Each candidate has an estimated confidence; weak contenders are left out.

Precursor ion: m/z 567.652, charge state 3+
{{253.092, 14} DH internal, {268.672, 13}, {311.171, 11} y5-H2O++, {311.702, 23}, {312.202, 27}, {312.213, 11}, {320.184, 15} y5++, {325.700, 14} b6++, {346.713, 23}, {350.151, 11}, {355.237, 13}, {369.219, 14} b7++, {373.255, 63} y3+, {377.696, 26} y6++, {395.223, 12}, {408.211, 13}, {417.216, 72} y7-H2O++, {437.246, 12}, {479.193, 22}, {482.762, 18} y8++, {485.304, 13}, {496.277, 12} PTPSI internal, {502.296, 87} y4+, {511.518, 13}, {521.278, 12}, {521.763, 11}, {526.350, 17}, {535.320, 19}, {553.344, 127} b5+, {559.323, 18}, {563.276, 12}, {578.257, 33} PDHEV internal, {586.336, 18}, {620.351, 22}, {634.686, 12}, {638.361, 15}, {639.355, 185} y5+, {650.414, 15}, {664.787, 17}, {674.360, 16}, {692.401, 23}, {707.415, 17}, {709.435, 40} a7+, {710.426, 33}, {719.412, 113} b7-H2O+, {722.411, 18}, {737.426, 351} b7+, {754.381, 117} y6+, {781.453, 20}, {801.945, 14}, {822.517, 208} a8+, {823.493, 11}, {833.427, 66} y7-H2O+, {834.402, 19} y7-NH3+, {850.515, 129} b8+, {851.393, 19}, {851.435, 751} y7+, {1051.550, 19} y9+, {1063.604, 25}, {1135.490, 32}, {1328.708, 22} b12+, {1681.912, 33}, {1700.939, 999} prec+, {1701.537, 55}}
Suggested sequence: VVRPTPSIPDHEVVR (almost certain)
Modifications: none; Molecular formula: C75H125N23O22; Theoretical neutral mass: 1699.9370 Da; Cleavages seen: 8 of 14; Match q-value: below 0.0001; Source protein: Serine/threonine protein kinase (Amuc_0078, B2ULD4); Protein's organism: Akkermansia muciniphila; Neutral mass: 1699.934 Da; Stretches of unproven order: V1-T5, V13-R15

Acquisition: Sample from Akkermansia muciniphila ATCC BAA-835. Sample details: strain: ATCC BAA-835; treatment: monoculture; medium: BHI base medium; material: cell pellet; time: 24 h. Cleaved with trypsin. Data were collected on timsTOF Pro.